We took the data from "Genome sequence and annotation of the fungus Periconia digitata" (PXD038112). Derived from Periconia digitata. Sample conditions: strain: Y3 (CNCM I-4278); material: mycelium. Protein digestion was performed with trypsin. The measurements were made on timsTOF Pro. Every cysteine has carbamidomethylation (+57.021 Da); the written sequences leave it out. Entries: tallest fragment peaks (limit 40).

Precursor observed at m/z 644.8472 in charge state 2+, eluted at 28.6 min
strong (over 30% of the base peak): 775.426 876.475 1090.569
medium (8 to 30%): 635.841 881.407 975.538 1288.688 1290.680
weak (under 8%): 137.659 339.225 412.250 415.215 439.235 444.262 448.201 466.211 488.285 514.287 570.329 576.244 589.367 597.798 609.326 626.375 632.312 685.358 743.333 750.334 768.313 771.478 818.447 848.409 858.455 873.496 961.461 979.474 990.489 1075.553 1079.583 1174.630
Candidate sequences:
  VVDVTGETLSLR (fairly high)
Elemental formula: C55H97N15O20; Monoisotopic mass: 1287.7034 Da; Precursor error: -18.3 ppm; Matched intensity: 59%; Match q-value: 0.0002; Source protein: DNA replication licensing factor MCM6 (PDIGIT_LOCUS1889, A0A9W4XHM4); Position in protein: 78-89; Species: Periconia digitata; Measured neutral mass: 1287.680 Da; Residues whose order the peaks leave open: G6-E7, T8-R12
Assigned peaks:
int. VDVT 415.215
y9++ 488.285
b5 514.287
y5 589.367
precursor-H2O++ 635.841
y7 775.426
y8-H2O 858.455
y8 876.475
y9 975.538
y10 1090.569